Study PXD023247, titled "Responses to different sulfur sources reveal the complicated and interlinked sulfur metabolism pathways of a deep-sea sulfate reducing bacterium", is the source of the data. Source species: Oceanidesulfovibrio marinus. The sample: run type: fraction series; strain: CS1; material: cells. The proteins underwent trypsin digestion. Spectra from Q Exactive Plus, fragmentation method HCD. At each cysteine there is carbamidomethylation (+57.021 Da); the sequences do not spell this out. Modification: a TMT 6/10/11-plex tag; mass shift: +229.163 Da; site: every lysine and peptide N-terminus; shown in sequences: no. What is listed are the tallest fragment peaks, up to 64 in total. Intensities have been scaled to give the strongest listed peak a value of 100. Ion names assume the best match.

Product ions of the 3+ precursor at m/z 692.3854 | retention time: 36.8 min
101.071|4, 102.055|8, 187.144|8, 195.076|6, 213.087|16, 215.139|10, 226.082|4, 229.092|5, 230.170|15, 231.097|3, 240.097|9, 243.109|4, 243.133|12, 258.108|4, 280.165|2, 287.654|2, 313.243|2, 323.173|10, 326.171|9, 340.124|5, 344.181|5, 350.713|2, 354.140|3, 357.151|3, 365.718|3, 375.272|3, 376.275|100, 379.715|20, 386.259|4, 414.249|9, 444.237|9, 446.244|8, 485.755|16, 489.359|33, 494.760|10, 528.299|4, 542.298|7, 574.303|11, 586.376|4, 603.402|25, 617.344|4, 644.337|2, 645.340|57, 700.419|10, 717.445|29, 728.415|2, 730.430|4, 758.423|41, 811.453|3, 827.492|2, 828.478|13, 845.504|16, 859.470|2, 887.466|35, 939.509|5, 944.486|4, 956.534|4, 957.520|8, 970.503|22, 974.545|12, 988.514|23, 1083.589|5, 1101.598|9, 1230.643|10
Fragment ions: 376.275 y1 +K | 489.359 y2 +I | 603.402 y3 +N | 717.445 y4 +N | 845.504 y5 +Q | 974.545 y6 +E | 446.244 b2 +TD | 574.303 b3 +Q | 645.340 b4 +A | 758.423 b5 +I | 887.466 b6 +E | 988.514 b7 +T | 1101.598 b8 +L | 1230.643 b9 +E | 586.376 y3-NH3 | 700.419 y4-NH3 | 350.713 y4-NH3++ | 828.478 y5-NH3 | 956.534 y6-H2O | 957.520 y6-NH3 | 970.503 b7-H2O | 1083.589 b8-H2O | 617.344 a4 | 730.430 a5 | 859.470 a6 | 187.144 internal TL-CO | 213.087 internal ET-H2O | 215.139 internal TL | 229.092 internal NN | 231.097 internal ET | 240.097 internal EQ-H2O | 243.109 internal QN | 243.133 internal IE | 258.108 internal EQ | 326.171 internal IET-H2O | 344.181 internal IET | 357.151 internal QNN | 101.071 imm. Q | 102.055 imm. E | 230.170 whole tag
Best candidate: TDQAIETLEQNNIK, 99%
Modifications: only the fixed ones; Formula: C83[13C]8H153N21[15N]2O31; Matched intensity: 81%; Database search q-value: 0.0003; Precursor neutral mass: 2074.134 Da